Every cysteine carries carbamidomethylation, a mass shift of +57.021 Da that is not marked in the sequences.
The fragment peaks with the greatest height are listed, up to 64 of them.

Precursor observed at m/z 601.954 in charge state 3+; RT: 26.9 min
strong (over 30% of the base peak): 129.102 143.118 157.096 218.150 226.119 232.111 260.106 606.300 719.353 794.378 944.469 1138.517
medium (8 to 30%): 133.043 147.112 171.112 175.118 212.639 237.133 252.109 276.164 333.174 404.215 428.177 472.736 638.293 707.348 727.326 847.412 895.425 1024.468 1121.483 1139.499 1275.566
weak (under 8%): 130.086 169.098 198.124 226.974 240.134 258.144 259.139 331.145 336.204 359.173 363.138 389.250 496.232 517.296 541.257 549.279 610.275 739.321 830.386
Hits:
1. AVCVVHNETSTGCLTR [0.99]
PTMs: only the fixed ones | Chemical formula: C72H122N24O26S2 | Share of listed intensity explained: 55% | Bond coverage: 13 of 15 | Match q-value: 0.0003 | Precursor neutral mass: 1802.840 Da | Order not shown by the fragments: A1-V2
Identified fragments:
133.043  Imm-C(cam)
143.118  a2
171.112  b2
175.118  y1
232.111  int. VC-28
237.133  int. VH
252.109  int. HN
259.139  y2-17
260.106  int. VC
276.164  y2
331.145  b3
336.204  int. VVH
359.173  int. VCV
389.250  y3
496.232  int. CVVH
549.279  y4
606.300  y5
638.293  y11^2
707.348  y6
794.378  y7
895.425  y8
1024.468  y9
1121.483  y10-17
1138.517  y10
1275.566  y11
Apparently also in the isolation window: GVTPQSDIADAK (2+), giving y1 147.112, b2 157.096, y2 218.150, b3 258.144, y3 333.174, y4 404.215, y5 517.296, y7 719.353, y8 847.412, y9 944.469

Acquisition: The sample originates from Hyphomicrobium sp. MC8b. Experimental condition: strain: MC8b; material: cells; medium: mineral minimal medium; time: exponential phase; genome: PRJEB40967. The digestion used trypsin. Instrument for these spectra: Q Exactive HF.